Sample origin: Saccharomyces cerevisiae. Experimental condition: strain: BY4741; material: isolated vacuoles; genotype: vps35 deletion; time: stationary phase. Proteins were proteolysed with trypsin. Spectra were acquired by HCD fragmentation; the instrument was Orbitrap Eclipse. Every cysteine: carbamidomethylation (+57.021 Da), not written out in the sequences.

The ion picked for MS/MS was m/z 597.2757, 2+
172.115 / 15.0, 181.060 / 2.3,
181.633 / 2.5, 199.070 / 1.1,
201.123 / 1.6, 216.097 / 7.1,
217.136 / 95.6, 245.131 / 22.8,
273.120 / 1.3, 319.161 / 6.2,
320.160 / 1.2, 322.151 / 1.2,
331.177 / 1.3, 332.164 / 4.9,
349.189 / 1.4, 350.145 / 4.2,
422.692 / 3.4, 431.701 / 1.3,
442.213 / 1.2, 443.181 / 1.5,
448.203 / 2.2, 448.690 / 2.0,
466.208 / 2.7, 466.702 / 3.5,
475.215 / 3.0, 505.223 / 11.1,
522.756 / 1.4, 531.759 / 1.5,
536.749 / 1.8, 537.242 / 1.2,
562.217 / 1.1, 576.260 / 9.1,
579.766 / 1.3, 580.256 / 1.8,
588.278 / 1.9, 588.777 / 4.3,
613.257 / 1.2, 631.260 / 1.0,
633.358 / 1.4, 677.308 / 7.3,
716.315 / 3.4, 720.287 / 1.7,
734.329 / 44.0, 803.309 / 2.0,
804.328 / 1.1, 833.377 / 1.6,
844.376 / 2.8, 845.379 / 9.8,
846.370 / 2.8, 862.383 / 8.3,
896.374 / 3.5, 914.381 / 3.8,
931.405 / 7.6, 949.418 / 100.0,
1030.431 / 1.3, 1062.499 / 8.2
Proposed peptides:
#1 MISQGTAGEGDK	confident, 99%
Chemical formula: C47H80N14O20S
Calculated mass: 1192.5394 Da
Species: Saccharomyces cerevisiae
Neutral mass: 1192.537 Da
Fragment ions:
  319.161 y(3)
  448.203 y(4)
  505.223 y(5)
  576.260 y(6)
  677.308 y(7)
  734.329 y(8)
  862.383 y(9)
  431.701 y(9)++
  949.418 y(10)
  475.215 y(10)++
  1062.499 y(11)
  531.759 y(11)++
  245.131 b(2)
  332.164 b(3)
  716.315 y(8)-H2O
  844.376 y(9)-H2O
  422.692 y(9)-H2O++
  931.405 y(10)-H2O
  466.208 y(10)-H2O++
  466.702 y(10)-NH3++
  522.756 y(11)-H2O++
  442.213 b(4)-H2O
  217.136 a(2)
  588.278 parent-H2O++
  201.123 int. IS
  216.097 int. SQ
  273.120 int. SQG